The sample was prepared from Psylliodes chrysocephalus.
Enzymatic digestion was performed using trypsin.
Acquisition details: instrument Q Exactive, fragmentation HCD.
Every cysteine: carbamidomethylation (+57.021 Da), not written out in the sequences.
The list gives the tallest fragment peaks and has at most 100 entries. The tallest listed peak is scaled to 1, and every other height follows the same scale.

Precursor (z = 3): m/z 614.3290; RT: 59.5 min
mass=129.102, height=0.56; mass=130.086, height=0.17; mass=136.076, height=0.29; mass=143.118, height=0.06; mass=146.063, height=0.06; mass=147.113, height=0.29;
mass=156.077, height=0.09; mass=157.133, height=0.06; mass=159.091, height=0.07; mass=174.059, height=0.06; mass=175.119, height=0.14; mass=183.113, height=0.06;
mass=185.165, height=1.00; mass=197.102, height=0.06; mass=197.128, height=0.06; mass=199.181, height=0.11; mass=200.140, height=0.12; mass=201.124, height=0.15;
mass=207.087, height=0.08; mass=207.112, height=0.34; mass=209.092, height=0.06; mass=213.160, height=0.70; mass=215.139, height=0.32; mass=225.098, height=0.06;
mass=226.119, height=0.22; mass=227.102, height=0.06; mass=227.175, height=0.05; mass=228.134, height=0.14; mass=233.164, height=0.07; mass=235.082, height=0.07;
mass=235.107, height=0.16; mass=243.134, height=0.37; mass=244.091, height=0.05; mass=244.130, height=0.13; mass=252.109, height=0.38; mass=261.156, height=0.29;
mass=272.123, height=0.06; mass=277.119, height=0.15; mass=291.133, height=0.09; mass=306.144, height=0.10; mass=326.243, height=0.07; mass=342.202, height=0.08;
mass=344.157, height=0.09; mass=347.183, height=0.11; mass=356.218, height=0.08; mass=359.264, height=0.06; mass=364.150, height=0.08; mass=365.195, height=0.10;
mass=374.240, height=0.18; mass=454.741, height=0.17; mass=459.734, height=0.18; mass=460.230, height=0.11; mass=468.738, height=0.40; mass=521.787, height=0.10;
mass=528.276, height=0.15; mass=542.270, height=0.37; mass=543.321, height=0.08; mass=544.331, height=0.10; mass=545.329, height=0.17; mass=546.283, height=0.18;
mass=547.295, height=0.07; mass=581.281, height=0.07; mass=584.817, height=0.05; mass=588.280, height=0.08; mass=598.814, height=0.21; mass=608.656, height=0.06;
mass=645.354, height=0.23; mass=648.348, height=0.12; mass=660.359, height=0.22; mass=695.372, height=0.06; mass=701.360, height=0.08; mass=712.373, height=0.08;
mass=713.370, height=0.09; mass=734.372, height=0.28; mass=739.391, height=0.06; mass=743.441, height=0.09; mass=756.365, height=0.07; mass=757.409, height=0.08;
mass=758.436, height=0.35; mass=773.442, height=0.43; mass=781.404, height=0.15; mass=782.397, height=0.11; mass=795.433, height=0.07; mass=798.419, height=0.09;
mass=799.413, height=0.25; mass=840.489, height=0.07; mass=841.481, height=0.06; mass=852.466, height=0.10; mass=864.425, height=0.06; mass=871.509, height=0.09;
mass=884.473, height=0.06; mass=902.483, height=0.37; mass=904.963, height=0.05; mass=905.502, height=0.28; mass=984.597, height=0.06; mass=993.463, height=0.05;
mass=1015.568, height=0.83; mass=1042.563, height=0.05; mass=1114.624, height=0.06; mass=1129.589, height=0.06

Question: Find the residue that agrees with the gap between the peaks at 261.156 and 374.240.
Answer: The separation is 113.084, consistent with leucine or isoleucine (L/I) at residue mass 113.084.

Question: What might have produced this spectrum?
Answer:
1) HNLSFLSHFLVGDLNK | confident

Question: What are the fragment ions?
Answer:
ion	m/z
y1-H2O	129.102
y1-NH3	130.086
y1	147.113
b2-NH3	235.082
y2-NH3	244.130
b2	252.109
y2	261.156
internal VGD	272.123
b3-H2O	347.183
b3	365.195
y3	374.240
b8-H2O++	459.734
b8-NH3++	460.230
b8++	468.738
y9++	521.787
y5-H2O	528.276
b9++	542.270
y5	546.283
b5-H2O	581.281
b10++	598.814
parent-NH3+++	608.656
y6	645.354
b11++	648.348
y12++	695.372
b6	712.373
b13++	734.372
y7	758.436
b7-H2O	781.404
y14++	795.433
b7	799.413
y15++	852.466
y8	905.502
y9	1042.563
y10	1129.589

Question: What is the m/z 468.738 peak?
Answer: The annotation at m/z 468.738 is b8++, which stands for the first 8 residues (HNLSFLSH), charge 2+.